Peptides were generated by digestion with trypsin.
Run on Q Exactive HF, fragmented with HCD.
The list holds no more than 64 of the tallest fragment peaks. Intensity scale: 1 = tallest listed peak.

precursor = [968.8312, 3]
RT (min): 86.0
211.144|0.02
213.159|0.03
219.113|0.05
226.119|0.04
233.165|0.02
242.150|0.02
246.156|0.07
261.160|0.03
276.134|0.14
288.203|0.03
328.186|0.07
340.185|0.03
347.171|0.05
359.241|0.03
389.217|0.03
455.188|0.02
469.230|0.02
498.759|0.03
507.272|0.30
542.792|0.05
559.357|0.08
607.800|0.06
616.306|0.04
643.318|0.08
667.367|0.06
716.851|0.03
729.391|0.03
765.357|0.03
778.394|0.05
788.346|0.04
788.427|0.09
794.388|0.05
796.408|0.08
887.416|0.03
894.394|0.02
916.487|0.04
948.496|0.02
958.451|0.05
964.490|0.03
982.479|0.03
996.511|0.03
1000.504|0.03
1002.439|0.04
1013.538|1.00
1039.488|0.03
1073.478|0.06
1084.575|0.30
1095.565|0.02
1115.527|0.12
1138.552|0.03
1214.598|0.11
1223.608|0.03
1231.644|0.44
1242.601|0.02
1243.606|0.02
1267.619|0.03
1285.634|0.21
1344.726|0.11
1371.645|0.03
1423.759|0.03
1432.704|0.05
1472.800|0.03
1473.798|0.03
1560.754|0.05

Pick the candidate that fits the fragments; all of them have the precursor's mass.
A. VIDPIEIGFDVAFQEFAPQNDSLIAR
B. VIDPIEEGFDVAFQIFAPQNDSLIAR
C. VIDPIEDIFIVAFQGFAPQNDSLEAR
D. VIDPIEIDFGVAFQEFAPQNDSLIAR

VIDPIEEGFDVAFQIFAPQNDSLIAR, option B.

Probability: 0.99
Fragment ions: 1013.538 [y_9] | 1231.644 [y_11] | 1084.575 [y_10] | 507.272 [y_9++] | 1285.634 [b_12] | 276.134 [int(FQ)] | 1115.527 [b_10] | 1214.598 [b_11] | 1344.726 [y_12] | 788.427 [y_7] | 559.357 [y_5] | 796.408 [b_7] | 246.156 [y_2] | 328.186 [b_3] | 667.367 [b_6] | 219.113 [int(AF)] | 347.171 [int(AFQ)] | 542.792 [y_10++] | 778.394 [b_7-H2O] | 1432.704 [b_13] | 1560.754 [b_14] | 916.487 [y_8] | 226.119 [int(PQ)] | 213.159 [b_2] | 1473.798 [y_13 iso1] | 1000.504 [b_9] | 359.241 [y_3] | 389.217 [int(FQI)] | 996.511 [y_9-NH3] | 261.160 [int(IF)] | 1472.800 [y_13] | 340.185 [int(PIE)] | 498.759 [y_9-NH3++] | 1267.619 [b_12-H2O] | 469.230 [int(PIEE)] | 242.150 [int(QI)] | 233.165 [int(IF-CO)] | 211.144 [int(PI)] | 455.188 [int(PQND)]